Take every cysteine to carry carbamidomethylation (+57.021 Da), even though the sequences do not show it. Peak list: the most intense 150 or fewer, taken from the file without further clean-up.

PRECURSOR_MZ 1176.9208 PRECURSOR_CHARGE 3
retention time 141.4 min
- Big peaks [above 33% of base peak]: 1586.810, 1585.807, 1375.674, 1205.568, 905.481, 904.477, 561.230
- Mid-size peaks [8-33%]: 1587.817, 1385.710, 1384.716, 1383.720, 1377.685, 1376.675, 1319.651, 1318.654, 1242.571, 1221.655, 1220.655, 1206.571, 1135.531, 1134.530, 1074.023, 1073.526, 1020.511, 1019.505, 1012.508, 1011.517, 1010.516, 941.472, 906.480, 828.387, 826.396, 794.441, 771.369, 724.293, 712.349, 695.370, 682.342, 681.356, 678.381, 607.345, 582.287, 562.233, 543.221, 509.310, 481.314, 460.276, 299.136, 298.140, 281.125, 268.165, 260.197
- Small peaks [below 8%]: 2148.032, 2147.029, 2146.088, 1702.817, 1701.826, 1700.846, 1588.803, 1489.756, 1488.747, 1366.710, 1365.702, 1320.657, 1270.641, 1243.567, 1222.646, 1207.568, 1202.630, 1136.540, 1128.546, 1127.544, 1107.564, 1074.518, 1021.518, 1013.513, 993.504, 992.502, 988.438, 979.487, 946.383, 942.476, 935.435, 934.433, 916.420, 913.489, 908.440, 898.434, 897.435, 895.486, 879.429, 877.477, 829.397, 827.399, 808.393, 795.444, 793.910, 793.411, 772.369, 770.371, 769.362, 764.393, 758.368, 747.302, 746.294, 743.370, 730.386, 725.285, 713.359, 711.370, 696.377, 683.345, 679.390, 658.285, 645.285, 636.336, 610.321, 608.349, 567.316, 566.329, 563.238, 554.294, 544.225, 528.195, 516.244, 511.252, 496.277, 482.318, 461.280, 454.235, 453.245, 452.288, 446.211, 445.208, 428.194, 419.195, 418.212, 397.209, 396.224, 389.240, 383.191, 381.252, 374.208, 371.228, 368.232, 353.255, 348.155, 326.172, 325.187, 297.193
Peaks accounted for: 260.197 y2, 268.165 internal-GPL, 298.140 internal-PEA, 299.136 internal-PGGS, 325.187 internal-GGPL, 326.172 internal-DPI, 348.155 internal-EAF, 368.232 a5, 371.228 y3-H2O, 374.208 internal-PIY, 381.252 internal-PLGL, 383.191 internal-DPLG, 389.240 y3, 396.224 b5, 397.209 internal-PLGE, 419.195 internal-EAFA, 445.208 internal-PEAF, 452.288 internal-PLGLA, 460.276 y4, 461.280 y4 isotope, 481.314 a6, 482.318 a6 isotope, 496.277 internal-PLGEV, 509.310 b6, 516.244 internal-PEAFA, 561.230 internal-PGGSFD, 562.233 internal-PGGSFD isotope, 563.238 internal-PGGSFD 2nd isotope, 566.329 b7, 567.316 internal-PLGLAD, 607.345 y5, 608.349 y5 isotope, 645.285 internal-PEAFAE, 678.381 y6, 679.390 y6 isotope, 695.370 b8, 696.377 b8 isotope, 793.411 y15++, 793.910 y15++ isotope, 794.441 b9, 795.444 b9 isotope, 877.477 b10-H2O, 895.486 b10, 904.477 y8, 905.481 y8 isotope, 906.480 y8 2nd isotope, 992.502 b11-H2O, 993.504 b11-H2O isotope, 1010.516 b11, 1011.517 b11 isotope, 1019.505 y9, 1020.511 y9 isotope, 1021.518 y9 2nd isotope, 1073.526 y21++, 1074.023 y21++ isotope, 1074.518 y21++ 2nd isotope, 1107.564 b12, 1134.530 y10, 1135.531 y10 isotope, 1136.540 y10 2nd isotope, 1202.630 b13-H2O, 1205.568 y11, 1206.571 y11 isotope, 1207.568 y11 2nd isotope, 1220.655 b13, 1221.655 b13 isotope, 1318.654 y12, 1319.651 y12 isotope, 1320.657 y12 2nd isotope, 1365.702 b14-H2O, 1366.710 b14-H2O isotope, 1375.674 y13, 1376.675 y13 isotope, 1377.685 y13 2nd isotope, 1383.720 b14, 1384.716 b14 isotope, 1385.710 b14 2nd isotope, 1488.747 y14, 1489.756 y14 isotope, 1585.807 y15, 1586.810 y15 isotope, 1587.817 y15 2nd isotope, 1700.846 y16
Putative peptide: IAGGPLGEVTDPIYPGGSFDPLGLADDPEAFAELK
Estimated confidence: almost certain, 99%
Modifications: none | Elemental formula: C161H242N36O53 | Monoisotopic mass: 3527.7348 Da | Mass error: +1.6 ppm | Cleavages seen: 24 of 34 | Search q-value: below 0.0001 | Neutral mass: 3527.741 Da

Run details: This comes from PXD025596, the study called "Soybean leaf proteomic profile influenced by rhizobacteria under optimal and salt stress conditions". Organism(s): Glycine max. The sample: material: leaf; setting: growth chamber, vermiculite; time: 28 days after planting. Protease used: trypsin. The mass spectrometer was Q Exactive HF.